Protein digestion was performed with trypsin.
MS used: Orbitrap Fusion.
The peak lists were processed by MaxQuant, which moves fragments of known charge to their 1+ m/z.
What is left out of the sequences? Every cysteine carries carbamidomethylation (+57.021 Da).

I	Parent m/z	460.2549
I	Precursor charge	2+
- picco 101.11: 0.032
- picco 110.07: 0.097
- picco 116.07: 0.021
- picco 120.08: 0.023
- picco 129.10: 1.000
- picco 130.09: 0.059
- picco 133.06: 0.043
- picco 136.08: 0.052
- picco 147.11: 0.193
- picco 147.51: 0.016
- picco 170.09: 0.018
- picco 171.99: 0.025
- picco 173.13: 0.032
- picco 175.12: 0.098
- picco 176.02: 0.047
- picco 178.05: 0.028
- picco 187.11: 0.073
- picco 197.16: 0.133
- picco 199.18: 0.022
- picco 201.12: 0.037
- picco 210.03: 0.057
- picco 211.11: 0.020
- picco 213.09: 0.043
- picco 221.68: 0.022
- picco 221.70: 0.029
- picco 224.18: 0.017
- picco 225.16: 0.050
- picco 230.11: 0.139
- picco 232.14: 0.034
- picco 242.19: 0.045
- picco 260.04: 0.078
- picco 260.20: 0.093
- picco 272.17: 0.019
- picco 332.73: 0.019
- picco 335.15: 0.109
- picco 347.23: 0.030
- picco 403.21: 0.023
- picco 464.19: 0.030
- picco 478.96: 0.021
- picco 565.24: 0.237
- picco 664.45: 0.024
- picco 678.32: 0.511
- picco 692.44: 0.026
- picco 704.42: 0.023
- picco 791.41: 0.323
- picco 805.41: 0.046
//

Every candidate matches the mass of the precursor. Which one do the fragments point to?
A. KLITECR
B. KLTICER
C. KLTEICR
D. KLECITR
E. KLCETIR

The answer is KLITECR, option A. The number of matched b and y ions is 7 for A, 5 for B, 5 for C, 4 for D and 4 for E.

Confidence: high, 99%
Fragment assignments:
678.32 y5
791.41 y6
565.24 y4
335.15 y2
175.12 y1
225.16 b2-NH3
242.19 b2
101.11 a1
464.19 y3
224.18 b2-H2O